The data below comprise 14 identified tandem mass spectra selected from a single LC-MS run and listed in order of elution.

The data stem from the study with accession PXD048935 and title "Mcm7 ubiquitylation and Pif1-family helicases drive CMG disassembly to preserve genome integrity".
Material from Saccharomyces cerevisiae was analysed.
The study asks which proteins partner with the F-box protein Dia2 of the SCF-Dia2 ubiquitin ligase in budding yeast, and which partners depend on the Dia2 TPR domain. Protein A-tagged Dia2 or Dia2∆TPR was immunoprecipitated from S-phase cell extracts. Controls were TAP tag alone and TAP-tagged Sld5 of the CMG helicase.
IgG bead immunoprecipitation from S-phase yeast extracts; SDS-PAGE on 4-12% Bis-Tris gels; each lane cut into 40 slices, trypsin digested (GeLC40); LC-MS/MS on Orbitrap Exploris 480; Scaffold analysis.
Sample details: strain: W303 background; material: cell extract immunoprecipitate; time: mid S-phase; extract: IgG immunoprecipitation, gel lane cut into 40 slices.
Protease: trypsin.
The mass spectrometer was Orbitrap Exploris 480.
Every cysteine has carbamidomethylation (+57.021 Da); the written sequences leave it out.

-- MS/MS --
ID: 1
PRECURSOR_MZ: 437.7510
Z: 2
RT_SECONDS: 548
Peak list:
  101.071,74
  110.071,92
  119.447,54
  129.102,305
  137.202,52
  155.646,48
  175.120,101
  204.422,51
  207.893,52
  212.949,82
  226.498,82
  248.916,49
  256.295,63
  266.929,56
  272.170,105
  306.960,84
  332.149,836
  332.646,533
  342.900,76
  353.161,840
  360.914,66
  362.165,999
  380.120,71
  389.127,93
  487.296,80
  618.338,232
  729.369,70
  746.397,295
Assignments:
ion	m/z
y6	746.40
y5	618.34
y1	175.12
y4	487.30
immonium Q	101.07
y6-NH3	729.37
Best hit: KQMAQIR
Assignment confidence: very likely
Other candidates: none found
Matched intensity: 15%
Bonds covered: 4 of 6

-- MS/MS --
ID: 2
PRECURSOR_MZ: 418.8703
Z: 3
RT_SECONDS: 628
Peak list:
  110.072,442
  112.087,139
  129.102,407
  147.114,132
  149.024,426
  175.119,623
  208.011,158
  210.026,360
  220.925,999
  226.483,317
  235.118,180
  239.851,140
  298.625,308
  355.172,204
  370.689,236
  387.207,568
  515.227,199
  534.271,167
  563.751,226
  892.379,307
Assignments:
ion	m/z
y1	175.12
immonium H	110.07
y7	892.38
y9++	563.75
y8++	515.23
immonium R-NH3	112.09
Best hit: KPHNEHSYSR
Assignment confidence: very likely
Other candidates: none found
Matched intensity: 30%
Bonds covered: 4 of 9

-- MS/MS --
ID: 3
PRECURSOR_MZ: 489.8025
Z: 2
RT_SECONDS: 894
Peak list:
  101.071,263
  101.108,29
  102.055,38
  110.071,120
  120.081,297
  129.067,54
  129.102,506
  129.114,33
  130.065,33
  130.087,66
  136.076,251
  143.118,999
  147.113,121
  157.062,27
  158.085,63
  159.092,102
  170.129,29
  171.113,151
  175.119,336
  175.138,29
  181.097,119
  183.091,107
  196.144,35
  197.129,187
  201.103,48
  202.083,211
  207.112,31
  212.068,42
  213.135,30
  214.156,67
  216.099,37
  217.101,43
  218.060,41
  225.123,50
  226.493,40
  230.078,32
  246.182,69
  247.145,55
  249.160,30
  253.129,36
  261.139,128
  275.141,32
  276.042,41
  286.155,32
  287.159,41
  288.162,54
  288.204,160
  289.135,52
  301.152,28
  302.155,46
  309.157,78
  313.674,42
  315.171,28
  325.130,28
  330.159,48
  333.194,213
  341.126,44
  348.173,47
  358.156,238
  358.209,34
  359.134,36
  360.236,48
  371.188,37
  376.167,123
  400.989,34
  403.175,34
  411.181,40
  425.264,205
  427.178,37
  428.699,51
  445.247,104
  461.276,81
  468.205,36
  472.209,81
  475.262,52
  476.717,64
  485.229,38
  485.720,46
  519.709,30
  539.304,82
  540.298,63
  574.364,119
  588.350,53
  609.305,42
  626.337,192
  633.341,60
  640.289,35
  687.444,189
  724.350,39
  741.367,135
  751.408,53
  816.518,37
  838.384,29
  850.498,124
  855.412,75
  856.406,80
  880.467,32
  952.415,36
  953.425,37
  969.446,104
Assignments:
ion	m/z
y1-H2O	129.10
immonium Q	101.07
immonium Y	136.08
y6	687.44
y7	850.50
y1	147.11
y5	574.36
y4	461.28
y2	246.18
y1-NH3	130.09
b5-NH3	588.35
b6-H2O++	358.21
b2-NH3	275.14
a1	101.11
Best hit: KYILSQVK
Assignment confidence: very likely
Other candidates: none found
Matched intensity: 21%
Bonds covered: 6 of 7

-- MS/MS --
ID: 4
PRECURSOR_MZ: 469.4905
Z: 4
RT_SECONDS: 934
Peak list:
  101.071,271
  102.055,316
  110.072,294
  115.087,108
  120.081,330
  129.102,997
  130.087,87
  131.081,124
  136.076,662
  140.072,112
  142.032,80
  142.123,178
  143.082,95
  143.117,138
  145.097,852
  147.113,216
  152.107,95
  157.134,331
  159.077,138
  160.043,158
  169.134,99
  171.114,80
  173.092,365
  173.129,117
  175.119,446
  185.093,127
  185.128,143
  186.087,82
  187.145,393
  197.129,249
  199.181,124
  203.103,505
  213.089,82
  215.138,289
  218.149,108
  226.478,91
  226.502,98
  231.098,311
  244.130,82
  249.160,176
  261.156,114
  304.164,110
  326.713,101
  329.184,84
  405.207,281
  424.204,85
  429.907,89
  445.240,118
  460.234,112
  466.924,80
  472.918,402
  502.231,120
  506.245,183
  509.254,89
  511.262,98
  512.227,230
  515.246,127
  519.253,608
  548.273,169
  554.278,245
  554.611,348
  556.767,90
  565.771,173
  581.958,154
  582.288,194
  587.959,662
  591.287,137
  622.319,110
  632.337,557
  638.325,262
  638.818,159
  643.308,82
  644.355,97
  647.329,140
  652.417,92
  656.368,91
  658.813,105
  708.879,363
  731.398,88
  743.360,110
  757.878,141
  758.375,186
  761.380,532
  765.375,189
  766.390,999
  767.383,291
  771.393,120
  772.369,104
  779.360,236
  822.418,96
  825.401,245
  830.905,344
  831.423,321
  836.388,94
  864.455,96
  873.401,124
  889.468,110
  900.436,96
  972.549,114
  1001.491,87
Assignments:
ion	m/z
y12++	766.39
y14+++	587.96
y4	519.25
y5	632.34
y6	761.38
y1	175.12
y11+++	472.92
a2	187.15
y11++	708.88
y13+++ 13C	554.61
y13++	830.91
immonium E	102.06
b2	215.14
y3	405.21
b2-H2O	197.13
y13+++	554.28
y12-NH3++ 13C	758.38
y12-NH3++	757.88
y4-NH3	502.23
y7++	445.24
y7	889.47
y2	304.16
y6-H2O	743.36
b10++	622.32
y12+++	511.26
y10++	644.36
y10+++	429.91
y8-NH3	1001.49
int(LNT)	329.18
Best hit: LTEDERIEKELNTER
Assignment confidence: near certain
Other candidates: none found
Matched intensity: 39%
Bonds covered: 12 of 14

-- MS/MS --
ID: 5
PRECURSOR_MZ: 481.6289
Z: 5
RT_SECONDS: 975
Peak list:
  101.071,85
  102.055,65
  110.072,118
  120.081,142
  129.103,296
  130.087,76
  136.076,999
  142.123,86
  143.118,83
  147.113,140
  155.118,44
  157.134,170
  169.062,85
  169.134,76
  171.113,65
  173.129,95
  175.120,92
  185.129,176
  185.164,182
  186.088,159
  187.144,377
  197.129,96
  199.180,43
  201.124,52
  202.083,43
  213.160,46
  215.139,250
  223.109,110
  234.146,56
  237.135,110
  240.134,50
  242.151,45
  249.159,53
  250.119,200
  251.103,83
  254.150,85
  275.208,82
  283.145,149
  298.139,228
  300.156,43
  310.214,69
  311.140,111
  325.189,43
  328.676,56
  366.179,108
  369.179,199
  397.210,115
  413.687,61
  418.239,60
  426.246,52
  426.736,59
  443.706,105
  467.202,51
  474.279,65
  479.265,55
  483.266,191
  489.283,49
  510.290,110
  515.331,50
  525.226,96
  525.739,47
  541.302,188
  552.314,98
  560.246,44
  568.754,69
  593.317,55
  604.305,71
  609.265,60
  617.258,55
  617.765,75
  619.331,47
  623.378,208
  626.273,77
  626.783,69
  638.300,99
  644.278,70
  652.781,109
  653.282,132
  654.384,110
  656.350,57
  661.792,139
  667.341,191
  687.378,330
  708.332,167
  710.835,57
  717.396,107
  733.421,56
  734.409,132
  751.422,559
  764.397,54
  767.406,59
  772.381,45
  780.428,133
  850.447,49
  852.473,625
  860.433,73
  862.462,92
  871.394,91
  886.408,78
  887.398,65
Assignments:
ion	m/z
immonium Y	136.08
y1-H2O	129.10
b6	708.33
y1	147.11
y11-NH3++ 13C	653.28
immonium H	110.07
b2	237.14
y11-NH3++	652.78
b3	366.18
y7++	443.71
b7	871.39
y7	886.41
y1-NH3	130.09
y10-NH3++ 13C	617.77
y9++	568.75
immonium E	102.06
y3	418.24
y12++	710.84
y5	656.35
y5++	328.68
b4	479.27
y10-NH3++	617.26
b4++	240.13
y9-NH3++	560.25
Best hit: VHELNDYIVANSYDDTHRDK
Assignment confidence: near certain
Other candidates: none found
Matched intensity: 26%
Bonds covered: 11 of 19

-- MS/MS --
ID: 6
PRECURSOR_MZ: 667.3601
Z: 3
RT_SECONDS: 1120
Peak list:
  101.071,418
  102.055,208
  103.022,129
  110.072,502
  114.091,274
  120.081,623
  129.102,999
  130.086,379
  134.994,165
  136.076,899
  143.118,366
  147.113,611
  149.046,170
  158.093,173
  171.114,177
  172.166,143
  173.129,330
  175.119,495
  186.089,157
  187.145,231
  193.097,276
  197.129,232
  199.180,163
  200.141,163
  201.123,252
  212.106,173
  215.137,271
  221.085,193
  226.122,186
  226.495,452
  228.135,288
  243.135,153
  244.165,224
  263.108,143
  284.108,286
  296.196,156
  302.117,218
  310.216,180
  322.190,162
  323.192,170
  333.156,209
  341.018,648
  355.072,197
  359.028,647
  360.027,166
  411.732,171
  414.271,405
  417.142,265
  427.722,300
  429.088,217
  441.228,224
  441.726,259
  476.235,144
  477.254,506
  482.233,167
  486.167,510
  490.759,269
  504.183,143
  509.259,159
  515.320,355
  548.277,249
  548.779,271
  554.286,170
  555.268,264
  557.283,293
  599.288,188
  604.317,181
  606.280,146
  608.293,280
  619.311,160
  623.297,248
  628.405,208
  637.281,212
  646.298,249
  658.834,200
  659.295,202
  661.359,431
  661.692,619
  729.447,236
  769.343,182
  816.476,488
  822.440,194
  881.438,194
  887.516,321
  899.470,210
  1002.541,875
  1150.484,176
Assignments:
ion	m/z
y1-H2O	129.10
y10	1002.54
prec-NH3+++	661.69
y1	147.11
y8	816.48
prec-H2O+++	661.36
a1	101.07
y4	414.27
y1-NH3	130.09
y5	515.32
y9	887.52
b9++	557.28
b9-H2O++ 13C	548.78
b8-H2O++	490.76
b7-NH3++	441.73
b9-H2O++	548.28
y7	729.45
b7-H2O++	441.23
b7	899.47
y6	628.41
immonium E	102.06
b7-H2O	881.44
b6-NH3	769.34
Best hit: QDKREELVDASTLTGPIK
Assignment confidence: near certain
Other candidates: none found
Matched intensity: 35%
Bonds covered: 9 of 17

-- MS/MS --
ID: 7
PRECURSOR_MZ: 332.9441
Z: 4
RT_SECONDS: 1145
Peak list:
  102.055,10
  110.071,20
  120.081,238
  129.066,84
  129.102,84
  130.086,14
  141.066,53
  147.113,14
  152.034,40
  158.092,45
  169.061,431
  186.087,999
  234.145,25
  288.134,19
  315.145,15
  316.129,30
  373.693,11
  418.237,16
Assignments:
ion	m/z
immonium F	120.08
y1-H2O	129.10
y2	234.15
immonium H	110.07
b7++	418.24
y1	147.11
y1-NH3	130.09
y6++	373.69
immonium E	102.06
Best hit: KLLEVHDIFSK
Assignment confidence: very likely
Other candidates: none found
Matched intensity: 20%
Bonds covered: 4 of 10

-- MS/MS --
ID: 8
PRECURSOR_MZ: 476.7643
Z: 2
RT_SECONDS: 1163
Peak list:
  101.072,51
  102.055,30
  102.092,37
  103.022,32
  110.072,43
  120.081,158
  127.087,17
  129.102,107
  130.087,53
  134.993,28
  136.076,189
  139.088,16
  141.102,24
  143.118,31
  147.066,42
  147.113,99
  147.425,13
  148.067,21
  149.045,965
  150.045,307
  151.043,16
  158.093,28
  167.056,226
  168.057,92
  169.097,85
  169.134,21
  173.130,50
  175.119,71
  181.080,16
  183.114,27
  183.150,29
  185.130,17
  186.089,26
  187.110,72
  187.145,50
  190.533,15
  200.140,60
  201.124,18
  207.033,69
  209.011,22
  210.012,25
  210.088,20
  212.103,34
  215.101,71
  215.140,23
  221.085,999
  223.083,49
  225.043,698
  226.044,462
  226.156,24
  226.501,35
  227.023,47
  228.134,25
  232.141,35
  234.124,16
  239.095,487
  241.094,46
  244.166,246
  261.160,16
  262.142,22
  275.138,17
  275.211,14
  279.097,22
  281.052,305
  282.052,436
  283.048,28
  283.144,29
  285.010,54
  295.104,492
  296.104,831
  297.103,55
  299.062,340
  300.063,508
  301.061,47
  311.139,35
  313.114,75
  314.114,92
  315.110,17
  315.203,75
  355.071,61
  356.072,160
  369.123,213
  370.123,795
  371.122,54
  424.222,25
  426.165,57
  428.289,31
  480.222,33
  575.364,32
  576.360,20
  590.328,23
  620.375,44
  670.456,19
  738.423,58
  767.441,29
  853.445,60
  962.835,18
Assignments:
ion	m/z
y2	244.17
immonium Y	136.08
immonium F	120.08
y1-H2O	129.10
y1	147.11
y3	315.20
a2	187.11
b2	215.10
y7	853.45
y6	738.42
y1-NH3	130.09
y5	575.36
y4	428.29
y2-H2O	226.16
Best hit: VDYFLAPK
Assignment confidence: very likely
Other candidates: none found
Matched intensity: 11%
Bonds covered: 7 of 7

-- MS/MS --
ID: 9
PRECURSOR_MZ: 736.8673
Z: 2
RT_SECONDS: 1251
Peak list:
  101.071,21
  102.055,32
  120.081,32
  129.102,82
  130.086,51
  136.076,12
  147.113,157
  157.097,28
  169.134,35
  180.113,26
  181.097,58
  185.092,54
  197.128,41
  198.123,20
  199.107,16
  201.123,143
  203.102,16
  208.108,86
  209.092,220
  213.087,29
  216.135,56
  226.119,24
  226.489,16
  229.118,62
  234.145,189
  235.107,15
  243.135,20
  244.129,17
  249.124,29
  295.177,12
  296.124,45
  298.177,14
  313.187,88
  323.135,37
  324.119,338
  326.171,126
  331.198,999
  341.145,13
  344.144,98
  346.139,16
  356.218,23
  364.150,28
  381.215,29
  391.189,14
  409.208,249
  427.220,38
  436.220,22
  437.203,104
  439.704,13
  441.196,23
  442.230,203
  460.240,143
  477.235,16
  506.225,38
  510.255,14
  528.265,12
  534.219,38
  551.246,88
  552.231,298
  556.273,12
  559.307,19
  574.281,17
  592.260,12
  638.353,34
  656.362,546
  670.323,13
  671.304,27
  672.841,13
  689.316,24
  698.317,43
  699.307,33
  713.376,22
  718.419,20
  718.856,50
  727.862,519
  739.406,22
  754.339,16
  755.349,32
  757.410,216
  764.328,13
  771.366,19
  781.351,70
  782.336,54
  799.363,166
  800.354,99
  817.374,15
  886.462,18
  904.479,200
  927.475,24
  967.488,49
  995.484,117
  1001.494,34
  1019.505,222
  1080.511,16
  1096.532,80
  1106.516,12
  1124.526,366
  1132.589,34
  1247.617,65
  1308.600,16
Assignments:
ion	m/z
y3	331.20
y6	656.36
prec-H2O++	727.86
b10-H2O	1124.53
b3-NH3	324.12
b5-NH3	552.23
y9	1019.51
b2-NH3	209.09
y7	757.41
y4-H2O	442.23
y8	904.48
y2	234.15
b7-H2O	799.36
y1	147.11
y4	460.24
int(DL-CO)	201.12
int(PDL)	326.17
b9-H2O	995.48
b4-NH3	437.20
b7-NH3	800.35
int(DLD)	344.14
b5-H2O	551.25
y3-H2O	313.19
b2-H2O	208.11
y1-H2O	129.10
y11	1247.62
int(DL)	229.12
int(TP-H2O)	181.10
y2-H2O	216.14
int(PS)	185.09
y1-NH3	130.09
b6-H2O	698.32
int(PV)	197.13
int(TPVE)	427.22
b3-H2O	323.14
int(PV-CO)	169.13
y10	1132.59
y6-H2O	638.35
y9-H2O	1001.49
immonium E	102.06
immonium F	120.08
int(PD)	213.09
int(FT)	249.12
int(PS-CO)	157.10
int(DFT)	364.15
b2	226.12
int(PDLDFT)	689.32
int(PDLD)	441.20
y7-H2O	739.41
b4-H2O	436.22
a1	101.07
a2	198.12
y5	559.31
y8-H2O	886.46
int(LDFT)	477.24
int(DFT-H2O)	346.14
int(TP)	199.11
b12-H2O	1308.60
b7	817.37
int(TPV)	298.18
y9++	510.26
y12++	672.84
b3	341.15
Best hit: QPDLDFTPVEPSK
Assignment confidence: near certain
Other candidates: none found
Matched intensity: 85%
Bonds covered: 12 of 12

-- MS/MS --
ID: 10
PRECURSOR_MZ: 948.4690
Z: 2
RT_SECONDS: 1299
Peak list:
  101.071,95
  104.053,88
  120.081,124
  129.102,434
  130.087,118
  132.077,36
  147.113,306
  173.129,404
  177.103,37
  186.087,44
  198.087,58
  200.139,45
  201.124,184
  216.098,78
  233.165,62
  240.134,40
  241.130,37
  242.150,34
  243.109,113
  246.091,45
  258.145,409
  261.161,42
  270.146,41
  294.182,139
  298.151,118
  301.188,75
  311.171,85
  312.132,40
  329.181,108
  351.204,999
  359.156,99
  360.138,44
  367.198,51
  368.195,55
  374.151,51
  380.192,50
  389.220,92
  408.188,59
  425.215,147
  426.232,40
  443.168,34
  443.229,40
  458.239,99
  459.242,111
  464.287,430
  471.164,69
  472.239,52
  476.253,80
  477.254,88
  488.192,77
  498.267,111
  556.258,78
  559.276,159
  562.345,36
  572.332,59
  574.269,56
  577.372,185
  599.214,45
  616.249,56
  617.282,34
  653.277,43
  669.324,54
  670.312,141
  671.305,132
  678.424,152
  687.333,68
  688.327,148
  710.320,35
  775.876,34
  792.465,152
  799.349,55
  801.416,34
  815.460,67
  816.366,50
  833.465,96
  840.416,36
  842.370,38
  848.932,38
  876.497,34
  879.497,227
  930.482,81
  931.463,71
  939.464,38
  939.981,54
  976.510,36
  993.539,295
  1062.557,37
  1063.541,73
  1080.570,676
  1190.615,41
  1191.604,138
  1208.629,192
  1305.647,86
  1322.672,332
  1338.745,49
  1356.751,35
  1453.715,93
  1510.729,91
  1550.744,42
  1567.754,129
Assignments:
ion	m/z
y3	351.20
y10	1080.57
y1-H2O	129.10
y4	464.29
b3	258.15
a2	173.13
y12	1322.67
y1	147.11
y9	993.54
y8	879.50
y11	1208.63
y5	577.37
b2	201.12
y7	792.47
y6	678.42
b6-H2O	425.22
y2	294.18
y11-NH3	1191.60
y15	1567.75
immonium F	120.08
y1-NH3	130.09
int(NQ)	243.11
b4	329.18
immonium Q	101.07
y13	1453.72
y14	1510.73
immonium M	104.05
y12-NH3	1305.65
b4-H2O	311.17
int(QS)	216.10
b7-H2O	556.26
a4	301.19
y10-NH3	1063.54
int(QS-H2O)	198.09
b7	574.27
b5-H2O	368.20
b9-NH3	799.35
int(MNQ)	374.15
b9	816.37
int(MN)	246.09
int(GAG)	186.09
y15-NH3	1550.74
y11-H2O	1190.62
b3-H2O	240.13
b6	443.23
prec-H2O++	939.46
y10-H2O	1062.56
y9-NH3	976.51
y15-NH3++	775.88
int(LGA)	242.15
Best hit: SLGAGGMNQSNSNTLIGFK
Assignment confidence: near certain
Other candidates: none found
Matched intensity: 71%
Bonds covered: 17 of 18

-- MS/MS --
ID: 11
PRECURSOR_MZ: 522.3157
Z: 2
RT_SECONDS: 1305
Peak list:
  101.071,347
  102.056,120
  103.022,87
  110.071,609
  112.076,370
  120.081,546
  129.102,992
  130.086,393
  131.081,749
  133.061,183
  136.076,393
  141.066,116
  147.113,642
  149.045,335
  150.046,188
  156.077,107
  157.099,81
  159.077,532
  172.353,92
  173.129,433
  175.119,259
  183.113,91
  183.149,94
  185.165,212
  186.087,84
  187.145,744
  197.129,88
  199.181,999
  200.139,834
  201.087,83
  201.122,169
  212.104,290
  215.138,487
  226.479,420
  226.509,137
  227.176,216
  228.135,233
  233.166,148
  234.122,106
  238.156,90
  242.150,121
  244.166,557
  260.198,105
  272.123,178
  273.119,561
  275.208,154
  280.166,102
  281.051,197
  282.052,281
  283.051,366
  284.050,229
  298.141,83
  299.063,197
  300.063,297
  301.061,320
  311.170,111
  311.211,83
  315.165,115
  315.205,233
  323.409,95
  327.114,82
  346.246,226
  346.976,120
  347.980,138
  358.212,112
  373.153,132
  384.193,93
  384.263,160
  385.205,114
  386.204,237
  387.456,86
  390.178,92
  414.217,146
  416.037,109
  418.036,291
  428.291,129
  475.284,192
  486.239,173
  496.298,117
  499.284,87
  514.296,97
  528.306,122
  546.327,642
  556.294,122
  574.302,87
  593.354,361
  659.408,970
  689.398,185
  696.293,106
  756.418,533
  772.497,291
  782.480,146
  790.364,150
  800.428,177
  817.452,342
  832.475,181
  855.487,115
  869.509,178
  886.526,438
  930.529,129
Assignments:
ion	m/z
a2	199.18
y1-H2O	129.10
y1	147.11
y2	244.17
immonium F	120.08
y1-NH3	130.09
immonium Q	101.07
y7	817.45
y3	315.21
b2	227.18
y6	689.40
y7-NH3	800.43
y4	428.29
y8	930.53
Best hit: LLQNFLAPK
Assignment confidence: near certain
Other candidates: none found
Matched intensity: 23%
Bonds covered: 7 of 8
Further peaks fit a co-eluting peptide: TLILGNTVYPLHAR [z=3] - y1 175.12, b2 215.14, y4 496.30, y5 593.35, y6 756.42, y7 855.49

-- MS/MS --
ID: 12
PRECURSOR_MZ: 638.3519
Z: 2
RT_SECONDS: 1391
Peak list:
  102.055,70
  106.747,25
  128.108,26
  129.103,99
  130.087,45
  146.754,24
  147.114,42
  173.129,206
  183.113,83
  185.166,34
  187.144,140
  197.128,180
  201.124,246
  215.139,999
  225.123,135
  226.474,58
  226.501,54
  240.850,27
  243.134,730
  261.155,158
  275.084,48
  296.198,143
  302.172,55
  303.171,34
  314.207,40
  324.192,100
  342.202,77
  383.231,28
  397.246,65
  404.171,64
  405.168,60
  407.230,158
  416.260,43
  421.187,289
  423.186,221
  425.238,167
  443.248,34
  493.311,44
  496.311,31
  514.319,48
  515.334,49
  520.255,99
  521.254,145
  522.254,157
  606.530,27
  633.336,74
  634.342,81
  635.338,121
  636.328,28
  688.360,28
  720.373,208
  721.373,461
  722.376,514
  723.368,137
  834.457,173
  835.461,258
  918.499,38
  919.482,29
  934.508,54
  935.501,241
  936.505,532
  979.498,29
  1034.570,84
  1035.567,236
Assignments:
ion	m/z
a2	215.14
b2	243.13
y3	421.19
y6	720.37
b4-H2O	425.24
y2	261.16
b2-H2O	225.12
b3-H2O	324.19
y4	520.26
y1-H2O	129.10
b3	342.20
y5	633.34
a1	102.06
int(TLS)	302.17
y8	934.51
y1-NH3	130.09
y1	147.11
a3	314.21
b4	443.25
Best hit: ELVTLSLVCNK
Assignment confidence: near certain
Other candidates: none found
Matched intensity: 39%
Bonds covered: 9 of 10

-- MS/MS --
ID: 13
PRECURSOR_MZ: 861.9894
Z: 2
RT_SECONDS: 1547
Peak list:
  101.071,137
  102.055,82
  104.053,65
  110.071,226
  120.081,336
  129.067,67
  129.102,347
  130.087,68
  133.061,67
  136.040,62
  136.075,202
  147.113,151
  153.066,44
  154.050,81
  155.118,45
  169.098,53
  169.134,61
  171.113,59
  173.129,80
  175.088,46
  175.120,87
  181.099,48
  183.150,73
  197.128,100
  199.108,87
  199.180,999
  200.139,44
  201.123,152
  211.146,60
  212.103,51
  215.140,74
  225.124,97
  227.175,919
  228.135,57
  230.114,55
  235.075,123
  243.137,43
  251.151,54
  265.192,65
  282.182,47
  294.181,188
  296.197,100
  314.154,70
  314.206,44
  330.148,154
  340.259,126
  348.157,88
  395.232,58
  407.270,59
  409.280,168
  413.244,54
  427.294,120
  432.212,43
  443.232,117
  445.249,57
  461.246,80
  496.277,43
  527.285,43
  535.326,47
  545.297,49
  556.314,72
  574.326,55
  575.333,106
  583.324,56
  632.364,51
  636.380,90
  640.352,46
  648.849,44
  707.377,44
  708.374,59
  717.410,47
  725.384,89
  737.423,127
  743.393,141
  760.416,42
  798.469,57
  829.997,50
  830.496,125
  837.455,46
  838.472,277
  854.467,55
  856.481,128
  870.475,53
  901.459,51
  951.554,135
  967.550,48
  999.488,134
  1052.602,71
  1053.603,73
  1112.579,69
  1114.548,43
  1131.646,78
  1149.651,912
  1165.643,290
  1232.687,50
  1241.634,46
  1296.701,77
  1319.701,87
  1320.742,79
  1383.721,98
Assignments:
ion	m/z
a2	199.18
b2	227.18
y10	1149.65
y1-H2O	129.10
immonium F	120.08
y7	838.47
y2	294.18
b4-H2O	409.28
int(LSM(+15.99)-H2O)	330.15
int(LS)	201.12
y1	147.11
immonium Q	101.07
y8	951.55
y6	737.42
b3	340.26
int(SM(+15.99))	235.08
b4	427.29
y10++	575.33
int(ILS-H2O)	296.20
int(TL-H2O)	197.13
y12	1383.72
y5	636.38
int(LSM(+15.99))	348.16
int(PT)	199.11
int(ILSM(+15.99))	461.25
int(LS-CO)	173.13
y10-H2O	1131.65
y11	1296.70
int(TL)	215.14
y9 13C	1053.60
b5-H2O	556.31
y9	1052.60
y1-NH3	130.09
immonium M	104.05
int(PT-CO)	171.11
y3	407.27
int(TQ)	230.11
b5	574.33
int(PTLT)	413.24
int(TQ-H2O)	212.10
prec-CH4SO++	830.00
y11-CH4SO	1232.69
int(PT-H2O)	181.10
y4	535.33
int(ILS)	314.21
y11++	648.85
int(TTTQ)	432.21
Best hit: LILSM(+15.99)PTLTTTQIFK
Assignment confidence: near certain
Other candidates: none found
Matched intensity: 65%
Bonds covered: 13 of 14

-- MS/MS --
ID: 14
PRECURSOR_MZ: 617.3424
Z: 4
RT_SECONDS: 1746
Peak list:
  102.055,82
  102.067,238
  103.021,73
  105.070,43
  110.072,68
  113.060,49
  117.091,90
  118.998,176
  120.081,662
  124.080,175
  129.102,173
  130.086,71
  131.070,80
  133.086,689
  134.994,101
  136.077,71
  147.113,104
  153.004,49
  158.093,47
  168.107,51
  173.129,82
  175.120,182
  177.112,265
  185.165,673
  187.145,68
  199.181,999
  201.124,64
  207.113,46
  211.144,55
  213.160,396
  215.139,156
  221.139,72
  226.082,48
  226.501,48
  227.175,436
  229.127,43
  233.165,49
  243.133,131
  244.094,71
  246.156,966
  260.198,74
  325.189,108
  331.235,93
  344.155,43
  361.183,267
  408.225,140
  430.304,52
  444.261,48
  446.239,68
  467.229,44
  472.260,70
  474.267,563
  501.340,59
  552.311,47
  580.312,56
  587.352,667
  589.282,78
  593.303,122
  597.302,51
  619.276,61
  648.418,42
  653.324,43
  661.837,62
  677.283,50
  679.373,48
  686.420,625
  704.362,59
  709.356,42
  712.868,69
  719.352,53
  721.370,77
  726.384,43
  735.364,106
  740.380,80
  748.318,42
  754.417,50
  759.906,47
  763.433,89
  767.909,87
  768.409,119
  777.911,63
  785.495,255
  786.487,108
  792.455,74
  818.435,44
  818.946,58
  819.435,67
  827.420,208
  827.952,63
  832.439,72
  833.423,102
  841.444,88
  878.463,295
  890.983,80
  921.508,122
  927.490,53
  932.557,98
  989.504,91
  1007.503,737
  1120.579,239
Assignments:
ion	m/z
y2	246.16
a2	185.17
y5	587.35
immonium F	120.08
y6	686.42
y4	474.27
b2	213.16
y3	361.18
y7	785.50
y1	175.12
b8	921.51
b13++ 13C	768.41
y8	932.56
b14++	841.44
b13++	767.91
immonium E	102.06
b15++	890.98
b7	792.46
b14-H2O++	832.44
immonium H	110.07
b6	679.37
y1-NH3	158.09
int(ITDH)	467.23
y2-NH3	229.13
y3-NH3	344.16
Best hit: VLITDHIEKLENEFVVLLDAR
Assignment confidence: near certain
Other candidates: none found
Matched intensity: 41%
Bonds covered: 12 of 20
Further peaks fit a co-eluting peptide: ILEDDFAVALK [z=2] - y1 147.11, b2 227.18, y2 260.20, y3 331.24, y4 430.30, y5 501.34, y7 763.43, y8 878.46, y9 1007.50